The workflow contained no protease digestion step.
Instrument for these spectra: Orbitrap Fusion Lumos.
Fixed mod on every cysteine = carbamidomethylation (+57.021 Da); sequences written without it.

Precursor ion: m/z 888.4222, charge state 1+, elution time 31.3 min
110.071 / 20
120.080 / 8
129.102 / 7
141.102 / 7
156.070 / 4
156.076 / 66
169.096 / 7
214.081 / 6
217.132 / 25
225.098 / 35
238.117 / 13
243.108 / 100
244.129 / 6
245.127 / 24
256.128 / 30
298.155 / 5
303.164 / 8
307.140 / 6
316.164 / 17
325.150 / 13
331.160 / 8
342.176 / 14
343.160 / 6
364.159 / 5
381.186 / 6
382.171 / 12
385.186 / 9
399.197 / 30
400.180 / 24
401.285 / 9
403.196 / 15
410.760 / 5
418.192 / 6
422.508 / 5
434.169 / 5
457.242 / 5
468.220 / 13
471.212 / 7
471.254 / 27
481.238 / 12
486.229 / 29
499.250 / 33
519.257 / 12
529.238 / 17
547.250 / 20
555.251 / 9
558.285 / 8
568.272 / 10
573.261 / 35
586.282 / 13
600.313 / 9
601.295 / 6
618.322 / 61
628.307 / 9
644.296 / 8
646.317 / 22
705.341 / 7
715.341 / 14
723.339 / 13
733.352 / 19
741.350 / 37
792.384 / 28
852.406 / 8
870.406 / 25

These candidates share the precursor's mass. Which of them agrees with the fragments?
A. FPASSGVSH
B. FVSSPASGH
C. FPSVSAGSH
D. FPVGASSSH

A, peptide FPASSGVSH.

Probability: 99%
Fragment ions:
ion	m/z
y2	243.11
y1	156.08
a7	618.32
y8	741.35
y2-H2O	225.10
y6	573.26
int(PASSGV)	499.25
int(PAS)	256.13
y4	399.20
y5	486.23
prec-H2O	870.41
a2	217.13
b2	245.13
int(PASSG)	400.18
b7	646.32
immonium H	110.07
b6	547.25
b8	733.35
b6-H2O	529.24
b3	316.16
b4	403.20
b8-H2O	715.34
y3	342.18
y8-H2O	723.34
int(PAS-H2O)	238.12
y5-H2O	468.22
a6	519.26
y6-H2O	555.25
b4-H2O	385.19
b7-H2O	628.31
immonium F	120.08
int(SSGV)	331.16
y7	644.30
int(PA-CO)	141.10
int(PA)	169.10
int(SGV)	244.13
y4-H2O	381.19
int(PASS)	343.16